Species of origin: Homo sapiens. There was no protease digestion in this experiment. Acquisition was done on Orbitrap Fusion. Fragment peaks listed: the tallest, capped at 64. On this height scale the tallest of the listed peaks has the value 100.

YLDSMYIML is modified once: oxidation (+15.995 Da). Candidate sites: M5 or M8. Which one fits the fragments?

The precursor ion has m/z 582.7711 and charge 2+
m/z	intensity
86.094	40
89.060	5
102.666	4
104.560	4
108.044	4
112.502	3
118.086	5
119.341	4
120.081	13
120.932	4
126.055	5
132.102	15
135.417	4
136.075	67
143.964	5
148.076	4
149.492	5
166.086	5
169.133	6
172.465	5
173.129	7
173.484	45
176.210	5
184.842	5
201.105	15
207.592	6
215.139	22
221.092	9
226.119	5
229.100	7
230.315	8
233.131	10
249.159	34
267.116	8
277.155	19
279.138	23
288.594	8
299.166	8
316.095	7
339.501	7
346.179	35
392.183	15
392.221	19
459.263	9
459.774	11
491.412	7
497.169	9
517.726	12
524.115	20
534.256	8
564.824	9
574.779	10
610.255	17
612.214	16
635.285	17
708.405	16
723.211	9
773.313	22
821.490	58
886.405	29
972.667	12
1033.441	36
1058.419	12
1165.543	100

The ions y2 at 279.138, b6 at 773.313 and b7 at 886.405 fit M8 and not M5. The site is M8, and the peptide is written YLDSMYIM(ox)L.

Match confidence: confident
Peak assignments: immonium L/I at 86.094 | y1 at 132.102 | immonium Y at 136.075 | y2-CH4SO at 215.139 | a2 at 249.159 | b2 at 277.155 | y2 at 279.138 | b3 at 392.183 | y3 at 392.221 | int(DSMY) at 497.169 | b5 at 610.255 | b6 at 773.313 | b7 at 886.405 | b8 at 1033.441